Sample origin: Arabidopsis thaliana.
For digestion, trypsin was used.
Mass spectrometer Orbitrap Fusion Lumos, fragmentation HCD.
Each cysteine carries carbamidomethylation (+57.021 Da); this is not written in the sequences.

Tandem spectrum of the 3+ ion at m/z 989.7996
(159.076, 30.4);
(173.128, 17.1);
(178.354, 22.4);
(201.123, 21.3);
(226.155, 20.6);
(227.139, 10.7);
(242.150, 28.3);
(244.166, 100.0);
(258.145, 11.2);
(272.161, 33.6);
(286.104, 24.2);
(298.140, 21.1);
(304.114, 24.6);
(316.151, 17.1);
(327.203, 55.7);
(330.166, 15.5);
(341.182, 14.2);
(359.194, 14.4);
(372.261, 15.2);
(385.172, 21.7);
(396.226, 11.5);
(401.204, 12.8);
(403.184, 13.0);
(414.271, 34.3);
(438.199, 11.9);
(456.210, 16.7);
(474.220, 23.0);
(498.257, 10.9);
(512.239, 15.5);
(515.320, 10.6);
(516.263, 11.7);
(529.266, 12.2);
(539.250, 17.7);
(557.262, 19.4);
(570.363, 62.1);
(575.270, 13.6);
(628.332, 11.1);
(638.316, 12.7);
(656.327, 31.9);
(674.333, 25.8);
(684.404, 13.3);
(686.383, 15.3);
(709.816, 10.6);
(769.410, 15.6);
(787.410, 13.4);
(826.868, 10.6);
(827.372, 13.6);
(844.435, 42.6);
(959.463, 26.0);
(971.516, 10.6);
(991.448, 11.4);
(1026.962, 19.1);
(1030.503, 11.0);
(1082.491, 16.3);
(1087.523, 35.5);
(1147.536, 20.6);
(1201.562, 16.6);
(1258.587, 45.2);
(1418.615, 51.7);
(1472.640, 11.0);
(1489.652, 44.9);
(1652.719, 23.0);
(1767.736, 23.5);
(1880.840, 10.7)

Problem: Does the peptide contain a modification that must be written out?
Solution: Negative.

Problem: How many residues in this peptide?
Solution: Its length is 28 residues.

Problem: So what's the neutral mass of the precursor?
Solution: A neutral mass of 2966.377 Da follows from (m/z − 1.00728) × 3.

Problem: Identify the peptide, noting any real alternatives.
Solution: TGLSDTVLQATLDYACGNGADCNPTKPK
Posterior probability: 99%

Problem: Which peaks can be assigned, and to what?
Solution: 244.166 y2, 372.261 y3, 570.363 y5, 684.404 y6, 844.435 y7, 959.463 y8, 1030.503 y9, 1087.523 y10, 1201.562 y11, 1258.587 y12, 1418.615 y13, 709.816 y13 2+, 1489.652 y14, 1652.719 y15, 826.868 y15 2+, 1767.736 y16, 991.448 y18 2+, 1026.962 y19 2+, 1147.536 y21 2+, 159.076 b2, 272.161 b3, 359.194 b4, 474.220 b5, 575.270 b6, 674.333 b7, 226.155 y2-H2O, 227.139 y2-NH3, 1472.640 y14-NH3, 341.182 b4-H2O, 456.210 b5-H2O, 557.262 b6-H2O, 656.327 b7-H2O, 769.410 b8-H2O, 173.128 internal LS-CO, 201.123 internal LS, 242.150 internal LQ, 258.145 internal GLS, 286.104 internal SDT-H2O, 298.140 internal LSD-H2O, 304.114 internal SDT, 316.151 internal LSD, 327.203 internal PTK, 330.166 internal TLD, 401.204 internal ATLD, 403.184 internal SDTV, 827.372 y15 2+ M+1

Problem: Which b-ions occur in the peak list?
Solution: b2, b3, b4, b5, b6 and b7.

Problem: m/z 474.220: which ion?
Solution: m/z: 474.220 | Ion: b5 | Description: the first 5 residues (TGLSD), charge 1+